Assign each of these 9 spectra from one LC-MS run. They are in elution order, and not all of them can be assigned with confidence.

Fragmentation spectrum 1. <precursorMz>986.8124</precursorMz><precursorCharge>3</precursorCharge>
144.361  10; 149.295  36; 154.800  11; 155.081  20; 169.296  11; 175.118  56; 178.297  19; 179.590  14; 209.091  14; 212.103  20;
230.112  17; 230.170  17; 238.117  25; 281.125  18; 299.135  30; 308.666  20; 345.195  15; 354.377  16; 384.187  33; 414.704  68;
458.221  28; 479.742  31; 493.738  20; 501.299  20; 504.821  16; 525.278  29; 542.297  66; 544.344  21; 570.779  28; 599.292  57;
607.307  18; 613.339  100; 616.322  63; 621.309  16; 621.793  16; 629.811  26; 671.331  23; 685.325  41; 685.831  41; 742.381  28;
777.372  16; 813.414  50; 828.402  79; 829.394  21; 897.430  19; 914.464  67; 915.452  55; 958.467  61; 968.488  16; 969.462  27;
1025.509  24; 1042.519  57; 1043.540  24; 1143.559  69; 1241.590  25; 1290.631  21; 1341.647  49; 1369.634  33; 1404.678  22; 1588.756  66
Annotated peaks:
175.118: y1
542.297: y5
613.339: y6
742.381: y7
813.414: y8
914.464: y9
1042.519: y10
1143.559: y11
1290.631: y12
1404.678: y13
1588.756: y15
345.195: b1
501.299: b2
616.322: b3
308.666: b3(2+)
828.402: b5
414.704: b5(2+)
458.221: b6(2+)
493.738: b7(2+)
570.779: b9(2+)
1241.590: b10
621.309: b10(2+)
1369.634: b11
685.325: b11(2+)
777.372: b13(2+)
958.467: b16(2+)
525.278: y5-17
1025.509: y10-17
599.292: b3-17
897.430: b6-18
969.462: b7-17
1341.647: a11
155.081: int(PG)
212.103: int(PN)
230.112: int(TQ)
281.125: int(PSN-18)
299.135: int(PSN)
384.187: int(PGTQ)
230.170: intact tag
685.831: b11(2+) M+1
Possible identities: {"[TMT6plex]-DRDPDSAPGTQPSNFTQTAEAPNGVR isolated at M+1": "high"}
Order not fixed by the main ion series: P4-D5, P8-G9, P12-S13, P22-V25

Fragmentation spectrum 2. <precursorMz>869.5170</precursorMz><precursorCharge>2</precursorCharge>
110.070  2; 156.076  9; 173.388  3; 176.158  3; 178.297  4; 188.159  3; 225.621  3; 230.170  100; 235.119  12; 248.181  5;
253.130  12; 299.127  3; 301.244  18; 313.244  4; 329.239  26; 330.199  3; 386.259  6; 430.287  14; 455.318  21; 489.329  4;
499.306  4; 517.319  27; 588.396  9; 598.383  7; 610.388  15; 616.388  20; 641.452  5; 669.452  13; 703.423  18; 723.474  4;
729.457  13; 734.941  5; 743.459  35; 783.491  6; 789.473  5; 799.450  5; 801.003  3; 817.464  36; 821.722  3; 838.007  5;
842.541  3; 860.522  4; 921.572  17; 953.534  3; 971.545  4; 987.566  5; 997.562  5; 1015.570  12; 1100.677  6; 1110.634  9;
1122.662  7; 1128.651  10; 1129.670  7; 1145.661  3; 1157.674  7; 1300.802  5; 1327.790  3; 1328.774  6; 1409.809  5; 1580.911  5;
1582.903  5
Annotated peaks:
156.076: y1
253.130: y2
610.388: y3
723.474: y4
921.572: y6
1122.662: y8
1409.809: y11
329.239: b1
430.287: b2
517.319: b3
616.388: b4
703.423: b5
817.464: b6
1015.570: b8
1128.651: b9
743.459: b10(2+)
235.119: y2-18
499.306: b3-18
598.383: b4-18
799.450: b6-18
997.562: b8-18
1110.634: b9-18
734.941: b10-17(2+)
301.244: a1
489.329: a3
588.396: a4
789.473: a6
987.566: a8
860.522: prec-18(2+)
455.318: int(K[TMT6plex]P)
669.452: int(PTIK[TMT6plex])
110.070: imm(H)
230.170: intact tag
Possible identities: {"[TMT6plex]-VTSVSNPTIK[TMT6plex]PH": "high"}
Order not fixed by the main ion series: P7-T8

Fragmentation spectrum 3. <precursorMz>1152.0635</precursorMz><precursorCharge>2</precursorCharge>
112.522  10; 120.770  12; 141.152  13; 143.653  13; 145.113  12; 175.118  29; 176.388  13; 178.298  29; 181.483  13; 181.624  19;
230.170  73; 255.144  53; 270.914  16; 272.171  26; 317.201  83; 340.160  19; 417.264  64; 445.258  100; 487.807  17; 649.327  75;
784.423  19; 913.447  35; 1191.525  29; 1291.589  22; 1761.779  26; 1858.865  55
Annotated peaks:
175.118: y1
272.171: y2
649.327: y5
1291.589: y11
1761.779: y16
1858.865: y17
317.201: b1
445.258: b2
784.423: b6
913.447: b7
255.144: y2-17
417.264: a2
340.160: int(QPGG)
230.170: intact tag
Possible identities: {"[TMT6plex]-SQPGGQEVVN[Deamidated]QGQDTEFPR": "very low", "[TMT6plex]-SQPGGQEVVNQ[Deamidated]GQDTEFPR": "very low", "[TMT6plex]-SQPGGQEVVNQGQ[Deamidated]DTEFPR": "very low"}
The fragments leave the site open.

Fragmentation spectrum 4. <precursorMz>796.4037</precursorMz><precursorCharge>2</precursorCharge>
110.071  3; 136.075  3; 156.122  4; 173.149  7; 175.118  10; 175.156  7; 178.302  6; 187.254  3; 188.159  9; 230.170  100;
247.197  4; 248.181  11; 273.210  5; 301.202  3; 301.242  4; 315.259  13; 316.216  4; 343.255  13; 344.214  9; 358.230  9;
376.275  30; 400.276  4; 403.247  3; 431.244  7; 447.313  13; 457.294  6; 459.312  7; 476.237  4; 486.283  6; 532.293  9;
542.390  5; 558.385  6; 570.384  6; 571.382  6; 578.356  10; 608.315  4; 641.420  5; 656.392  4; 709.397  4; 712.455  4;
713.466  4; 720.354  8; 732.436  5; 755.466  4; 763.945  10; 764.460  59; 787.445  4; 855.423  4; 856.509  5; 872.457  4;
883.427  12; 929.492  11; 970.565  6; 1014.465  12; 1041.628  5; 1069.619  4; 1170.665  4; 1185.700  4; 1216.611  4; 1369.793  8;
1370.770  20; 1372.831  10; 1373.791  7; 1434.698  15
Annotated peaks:
376.275: y1
447.313: y2
578.356: y3
709.397: y4
872.457: y5
929.492: y6
344.214: b1
431.244: b2
532.293: b3
720.354: b5
883.427: b6
1014.465: b7
855.423: y5-17
316.216: a1
403.247: a2
136.075: imm(Y)
230.170: intact tag
Possible identities: {"[TMT6plex]-NSTMGYMMAK[TMT6plex]": "high"}
Order not fixed by the main ion series: none

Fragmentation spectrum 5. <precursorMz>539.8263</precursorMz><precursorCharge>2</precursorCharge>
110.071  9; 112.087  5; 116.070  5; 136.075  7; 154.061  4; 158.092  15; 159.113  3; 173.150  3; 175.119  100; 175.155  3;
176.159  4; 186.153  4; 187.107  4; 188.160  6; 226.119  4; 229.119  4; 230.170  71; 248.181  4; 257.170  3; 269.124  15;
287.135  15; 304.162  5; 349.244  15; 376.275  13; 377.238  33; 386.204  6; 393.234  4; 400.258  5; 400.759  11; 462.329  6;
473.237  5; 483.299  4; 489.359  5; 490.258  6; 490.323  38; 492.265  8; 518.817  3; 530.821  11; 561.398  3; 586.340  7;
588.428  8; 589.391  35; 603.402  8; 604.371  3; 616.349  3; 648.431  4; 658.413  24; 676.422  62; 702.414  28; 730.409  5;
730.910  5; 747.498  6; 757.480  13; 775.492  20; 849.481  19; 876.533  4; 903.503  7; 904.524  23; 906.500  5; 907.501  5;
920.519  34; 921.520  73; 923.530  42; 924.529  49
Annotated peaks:
175.119: y1
304.162: y2
490.258: y4
702.414: y6
377.238: b1
490.323: b2
589.391: b3
676.422: b4
775.492: b5
158.092: y1-17
287.135: y2-17
386.204: y3-17
473.237: y4-17
658.413: b4-18
757.480: b5-18
349.244: a1
462.329: a2
561.398: a3
648.431: a4
747.498: a5
530.821: prec-18(2+)
159.113: int(VS-28)
187.107: int(VS)
229.119: int(VE)
112.087: imm(R-17)
230.170: intact tag
Possible identities: {"[TMT6plex]-FLVSVER": "high"}
Order not fixed by the main ion series: none

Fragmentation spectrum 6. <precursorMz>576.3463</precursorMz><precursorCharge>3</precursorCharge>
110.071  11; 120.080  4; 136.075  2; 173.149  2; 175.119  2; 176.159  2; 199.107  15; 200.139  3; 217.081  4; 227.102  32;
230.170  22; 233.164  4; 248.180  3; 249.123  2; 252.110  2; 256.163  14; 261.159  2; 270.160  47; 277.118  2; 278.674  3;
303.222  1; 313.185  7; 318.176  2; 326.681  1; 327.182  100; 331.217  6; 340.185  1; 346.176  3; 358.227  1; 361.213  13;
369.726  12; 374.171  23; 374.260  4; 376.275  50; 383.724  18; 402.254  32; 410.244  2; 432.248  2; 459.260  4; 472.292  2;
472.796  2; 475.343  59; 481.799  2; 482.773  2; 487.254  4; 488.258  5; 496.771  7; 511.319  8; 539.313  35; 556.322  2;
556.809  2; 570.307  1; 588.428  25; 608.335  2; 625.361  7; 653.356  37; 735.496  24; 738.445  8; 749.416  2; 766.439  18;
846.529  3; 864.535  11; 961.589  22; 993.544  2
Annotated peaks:
376.275: y1
475.343: y2
588.428: y3
735.496: y4
864.535: y5
961.589: y6
331.217: b1
402.254: b2
539.313: b3
270.160: b3(2+)
653.356: b4
327.182: b4(2+)
766.439: b5
383.724: b5(2+)
432.248: b6(2+)
496.771: b7(2+)
570.307: b8(2+)
846.529: y5-18
472.292: y6-18(2+)
318.176: b4-18(2+)
749.416: b5-17
488.258: b7-17(2+)
303.222: a1
374.260: a2
511.319: a3
625.361: a4
738.445: a5
199.107: int(PE-28)
227.102: int(PE)
233.164: int(FI-28)
249.123: int(EF-28)
252.110: int(HN)
261.159: int(FI)
277.118: int(EF)
340.185: int(LPE)
374.171: int(PEF)
487.254: int(LPEF)
110.071: imm(H)
120.080: imm(F)
230.170: intact tag
472.796: y6-18(2+) M+1
Possible identities: {"[TMT6plex]-TAHNLPEFIVK[TMT6plex]": "high"}
Order not fixed by the main ion series: none

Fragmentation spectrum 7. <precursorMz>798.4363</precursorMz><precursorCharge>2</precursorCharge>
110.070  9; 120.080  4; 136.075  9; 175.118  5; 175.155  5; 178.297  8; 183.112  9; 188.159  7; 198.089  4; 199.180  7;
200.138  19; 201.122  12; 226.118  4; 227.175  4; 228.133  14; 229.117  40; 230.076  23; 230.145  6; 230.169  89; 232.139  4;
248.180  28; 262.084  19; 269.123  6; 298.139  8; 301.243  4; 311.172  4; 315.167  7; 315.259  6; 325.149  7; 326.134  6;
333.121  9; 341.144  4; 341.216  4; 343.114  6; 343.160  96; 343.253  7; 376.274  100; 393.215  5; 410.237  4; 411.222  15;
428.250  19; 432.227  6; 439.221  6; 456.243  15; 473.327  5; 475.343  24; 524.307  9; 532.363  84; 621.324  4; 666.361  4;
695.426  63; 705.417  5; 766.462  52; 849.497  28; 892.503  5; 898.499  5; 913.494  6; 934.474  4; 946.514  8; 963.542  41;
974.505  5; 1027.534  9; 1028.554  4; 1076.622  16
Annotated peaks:
376.274: y1
475.343: y2
532.363: y3
695.426: y4
766.462: y5
913.494: y6
1027.534: y7
229.117: b2
343.160: b3
456.243: b4
849.497: y6-64
963.542: y7-64
1076.622: y8-64
325.149: b3-18
326.134: b3-17
439.221: b4-17
201.122: a2
315.167: a3
428.250: a4
199.180: int(LL-28)
200.138: int(NL-28)
227.175: int(LL)
228.133: int(NL)
230.076: int(DN)
262.084: int(NM[Oxidation])
333.121: int(NM[Oxidation]A)
341.216: int(NLL)
136.075: imm(Y)
230.169: intact tag
Possible identities: {"LDNLLNM[Oxidation]AYGVK[TMT6plex]": "high"}
Order not fixed by the main ion series: L1-D2

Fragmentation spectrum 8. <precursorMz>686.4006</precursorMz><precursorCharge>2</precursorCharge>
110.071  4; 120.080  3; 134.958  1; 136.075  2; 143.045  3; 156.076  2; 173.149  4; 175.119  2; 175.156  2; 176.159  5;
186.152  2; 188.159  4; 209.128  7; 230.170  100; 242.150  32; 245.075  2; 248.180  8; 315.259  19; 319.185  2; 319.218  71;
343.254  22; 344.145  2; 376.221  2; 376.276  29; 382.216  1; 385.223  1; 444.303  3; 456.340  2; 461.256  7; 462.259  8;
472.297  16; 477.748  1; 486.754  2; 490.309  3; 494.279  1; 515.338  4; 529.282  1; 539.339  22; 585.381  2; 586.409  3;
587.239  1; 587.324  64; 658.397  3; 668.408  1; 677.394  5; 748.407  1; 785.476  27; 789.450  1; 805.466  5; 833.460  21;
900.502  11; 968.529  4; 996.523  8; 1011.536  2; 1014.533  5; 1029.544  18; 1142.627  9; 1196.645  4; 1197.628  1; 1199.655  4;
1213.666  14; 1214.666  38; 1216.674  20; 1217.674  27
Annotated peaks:
376.276: y1
539.339: y2
785.476: y4
900.502: y5
1029.544: y6
343.254: b1
472.297: b2
587.324: b3
833.460: b5
996.523: b6
1011.536: y6-18
315.259: a1
444.303: a2
805.466: a5
968.529: a6
677.394: prec-18(2+)
344.145: int(EDV)
120.080: imm(F)
136.075: imm(Y)
230.170: intact tag
Possible identities: {"[TMT6plex]-IEDVFYK[TMT6plex]": "fairly high"}
Order not fixed by the main ion series: V4-F5

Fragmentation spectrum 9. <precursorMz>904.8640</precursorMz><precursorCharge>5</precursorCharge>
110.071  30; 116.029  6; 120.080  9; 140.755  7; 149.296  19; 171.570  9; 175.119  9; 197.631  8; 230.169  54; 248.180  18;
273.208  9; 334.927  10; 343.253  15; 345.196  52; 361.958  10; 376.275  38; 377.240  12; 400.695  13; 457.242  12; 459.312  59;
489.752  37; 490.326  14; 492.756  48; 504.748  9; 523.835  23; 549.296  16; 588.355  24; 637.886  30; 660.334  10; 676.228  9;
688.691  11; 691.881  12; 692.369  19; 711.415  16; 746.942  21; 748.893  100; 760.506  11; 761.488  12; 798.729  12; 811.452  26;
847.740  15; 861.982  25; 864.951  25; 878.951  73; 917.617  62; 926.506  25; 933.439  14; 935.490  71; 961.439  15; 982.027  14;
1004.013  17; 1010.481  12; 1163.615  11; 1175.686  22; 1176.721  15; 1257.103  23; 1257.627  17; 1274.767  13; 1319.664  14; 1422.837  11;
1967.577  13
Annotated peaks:
376.275: y1
917.617: y4
459.312: y4(2+)
523.835: y5(2+)
1175.686: y6
588.355: y6(2+)
1274.767: y7
637.886: y7(2+)
711.415: y8(2+)
746.942: y9(2+)
811.452: y10(2+)
861.982: y11(2+)
926.506: y12(2+)
345.196: b1
489.752: b6(2+)
691.881: b10(2+)
748.893: b11(2+)
878.951: b13(2+)
935.490: b14(2+)
1004.013: b15(2+)
688.691: b16(3+)
982.027: y13-17(2+)
110.071: imm(H)
120.080: imm(F)
230.169: intact tag
Possible identities: {"[TMT6plex]-N[Deamidated]GSFWRPPPLNPYLHGMSEEQETEAFVEEPSK[TMT6plex]K[TMT6plex] isolated at M+1": "fairly high"}
Order not fixed by the main ion series: G2-R6, P7-L10, P12-Y13, M17-Q21, P30-K32

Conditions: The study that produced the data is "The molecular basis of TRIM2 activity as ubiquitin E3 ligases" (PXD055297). Organisms in this study: Homo sapiens and Mus musculus. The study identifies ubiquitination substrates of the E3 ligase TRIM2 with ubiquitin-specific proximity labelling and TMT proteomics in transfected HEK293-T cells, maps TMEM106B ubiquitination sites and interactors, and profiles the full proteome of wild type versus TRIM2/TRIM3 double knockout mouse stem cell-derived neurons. Recorded for this sample: method: TMT isobaric labelling, high pH reversed-phase fractionation, nanoLC-MS/MS DDA; fraction: fraction 3. Cleavage enzyme: trypsin. Tandem mass spectra were obtained by HCD.